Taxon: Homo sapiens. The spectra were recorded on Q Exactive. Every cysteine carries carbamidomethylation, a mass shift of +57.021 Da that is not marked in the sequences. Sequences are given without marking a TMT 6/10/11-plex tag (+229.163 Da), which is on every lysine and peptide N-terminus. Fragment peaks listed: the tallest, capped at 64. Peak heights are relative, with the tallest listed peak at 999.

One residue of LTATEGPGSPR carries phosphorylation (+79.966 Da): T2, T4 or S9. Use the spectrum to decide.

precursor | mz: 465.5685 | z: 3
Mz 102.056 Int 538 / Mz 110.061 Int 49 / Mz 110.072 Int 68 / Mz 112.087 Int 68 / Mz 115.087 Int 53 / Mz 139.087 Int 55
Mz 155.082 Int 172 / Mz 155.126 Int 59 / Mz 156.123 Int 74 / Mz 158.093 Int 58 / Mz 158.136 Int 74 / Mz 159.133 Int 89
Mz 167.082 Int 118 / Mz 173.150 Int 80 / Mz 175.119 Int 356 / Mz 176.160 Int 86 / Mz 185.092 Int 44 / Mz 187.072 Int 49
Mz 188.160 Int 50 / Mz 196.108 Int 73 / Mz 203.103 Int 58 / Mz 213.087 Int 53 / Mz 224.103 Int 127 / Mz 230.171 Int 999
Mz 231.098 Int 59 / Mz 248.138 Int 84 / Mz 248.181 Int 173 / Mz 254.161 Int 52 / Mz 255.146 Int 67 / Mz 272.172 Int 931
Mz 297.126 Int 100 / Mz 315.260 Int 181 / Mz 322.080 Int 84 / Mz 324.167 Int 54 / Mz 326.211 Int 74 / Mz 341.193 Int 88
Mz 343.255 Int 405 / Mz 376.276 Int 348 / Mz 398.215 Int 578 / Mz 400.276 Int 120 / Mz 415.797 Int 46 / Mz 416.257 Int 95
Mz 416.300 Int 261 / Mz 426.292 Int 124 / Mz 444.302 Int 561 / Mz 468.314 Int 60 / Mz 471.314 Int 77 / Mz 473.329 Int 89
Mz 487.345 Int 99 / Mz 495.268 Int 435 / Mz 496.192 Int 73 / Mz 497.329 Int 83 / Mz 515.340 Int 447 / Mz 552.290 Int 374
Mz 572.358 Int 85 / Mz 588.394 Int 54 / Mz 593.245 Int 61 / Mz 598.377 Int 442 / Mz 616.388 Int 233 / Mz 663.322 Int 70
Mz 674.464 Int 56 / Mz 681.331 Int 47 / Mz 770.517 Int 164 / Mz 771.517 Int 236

There is a fit between y5^2 at 297.126, y4 at 496.192 and b4 at 616.388 and S9, and none between y5^2 at 297.126, y4 at 496.192 and b4 at 616.388 and T4. S9 accounts for b2 at 444.302, b3 at 515.340 and b4 at 616.388, which T2 cannot do. The site is S9: LTATEGPGS(ph)PR.

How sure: confident
Peak labels:
y1: 175.119
y2: 272.172
y4: 496.192
y5: 593.245
y5^2: 297.126
b1: 343.255
b2: 444.302
b3: 515.340
b4: 616.388
y1-NH3: 158.093
y2-H2O: 254.161
y2-NH3: 255.146
y3-H3PO4: 341.193
y4-H3PO4: 398.215
y5-H3PO4: 495.268
y5-H3PO4^2: 248.138
y6-H3PO4: 552.290
y7-H3PO4: 681.331
b2-H2O: 426.292
b3-H2O: 497.329
b4-H2O: 598.377
a1: 315.260
a3: 487.345
a4: 588.394
int. GP: 155.082
int. EG: 187.072
int. TE-CO: 203.103
int. TE-H2O: 213.087
int. TE: 231.098
int. PGS(ph): 322.080
imm E: 102.056
imm R-NH3: 112.087
cleaved tag: 230.171